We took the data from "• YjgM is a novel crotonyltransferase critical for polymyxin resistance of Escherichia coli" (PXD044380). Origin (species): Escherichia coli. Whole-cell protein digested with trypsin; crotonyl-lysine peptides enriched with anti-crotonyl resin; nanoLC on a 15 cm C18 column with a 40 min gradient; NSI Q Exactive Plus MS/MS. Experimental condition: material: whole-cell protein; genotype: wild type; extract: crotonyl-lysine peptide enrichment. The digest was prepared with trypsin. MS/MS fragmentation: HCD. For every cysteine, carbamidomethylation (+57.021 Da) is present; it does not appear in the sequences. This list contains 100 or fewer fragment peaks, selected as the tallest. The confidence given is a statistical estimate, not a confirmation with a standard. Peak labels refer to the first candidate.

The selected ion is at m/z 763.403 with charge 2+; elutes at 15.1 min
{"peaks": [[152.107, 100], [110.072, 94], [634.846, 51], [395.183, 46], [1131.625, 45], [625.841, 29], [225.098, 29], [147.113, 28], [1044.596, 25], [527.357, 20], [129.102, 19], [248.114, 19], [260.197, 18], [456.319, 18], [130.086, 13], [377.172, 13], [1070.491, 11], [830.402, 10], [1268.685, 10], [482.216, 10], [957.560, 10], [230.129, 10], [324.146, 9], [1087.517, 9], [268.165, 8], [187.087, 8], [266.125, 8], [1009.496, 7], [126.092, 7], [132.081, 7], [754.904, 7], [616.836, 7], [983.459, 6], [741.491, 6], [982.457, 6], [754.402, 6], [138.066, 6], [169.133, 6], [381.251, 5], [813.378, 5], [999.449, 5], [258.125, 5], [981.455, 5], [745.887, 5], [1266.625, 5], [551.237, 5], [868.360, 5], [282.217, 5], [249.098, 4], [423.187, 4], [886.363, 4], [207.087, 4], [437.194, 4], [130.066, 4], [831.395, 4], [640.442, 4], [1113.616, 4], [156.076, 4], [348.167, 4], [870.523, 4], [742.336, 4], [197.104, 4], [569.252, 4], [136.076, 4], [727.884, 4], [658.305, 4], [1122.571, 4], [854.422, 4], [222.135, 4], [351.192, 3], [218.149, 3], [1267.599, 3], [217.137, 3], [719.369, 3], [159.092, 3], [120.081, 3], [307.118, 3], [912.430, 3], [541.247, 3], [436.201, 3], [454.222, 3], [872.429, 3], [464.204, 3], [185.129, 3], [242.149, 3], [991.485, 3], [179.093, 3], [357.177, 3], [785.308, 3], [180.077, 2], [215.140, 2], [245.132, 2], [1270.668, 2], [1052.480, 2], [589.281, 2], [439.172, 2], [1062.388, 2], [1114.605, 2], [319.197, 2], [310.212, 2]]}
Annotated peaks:
ion	m/z
y1	147.11
y2	260.20
y3	456.32
y4	527.36
y5	640.44
y6	741.49
y7	870.52
y8	957.56
y9	1044.60
y10	1131.63
y11	1268.69
y11++	634.85
y12++	727.88
b2	258.13
b3	395.18
b4	482.22
b5	569.25
b8	886.36
b9	999.45
b10	1070.49
b11	1266.63
y1-H2O	129.10
y1-NH3	130.09
y10-H2O	1113.62
y10-NH3	1114.61
y11-H2O++	625.84
y12-NH3++	719.37
b3-H2O	377.17
b4-H2O	464.20
b5-H2O	551.24
b8-H2O	868.36
b9-H2O	981.46
b10-H2O	1052.48
a2	230.13
a4	454.22
prec-H2O++	754.40
internal IA	185.13
internal HS-CO	197.10
internal HS-H2O	207.09
internal TI	215.14
internal HS	225.10
internal AK[Crotonyl]	268.17
internal K[Crotonyl]I-CO	282.22
internal K[Crotonyl]I	310.21
internal WH	324.15
internal IAK[Crotonyl]	381.25
immonium H	110.07
immonium W	159.09
prec-H2O++ isotope	754.90
b9-H2O isotope	982.46
b9-H2O 2nd isotope	983.46
Sequences that fit:
1) AWHSSSETIAK[Crotonyl]IK, 99%
Mods: crotonylation on K11; Chemical formula: C69H108N18O21; Explained intensity: 67%; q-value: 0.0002; Taxon: Escherichia coli; Order not fixed by the main ion series: none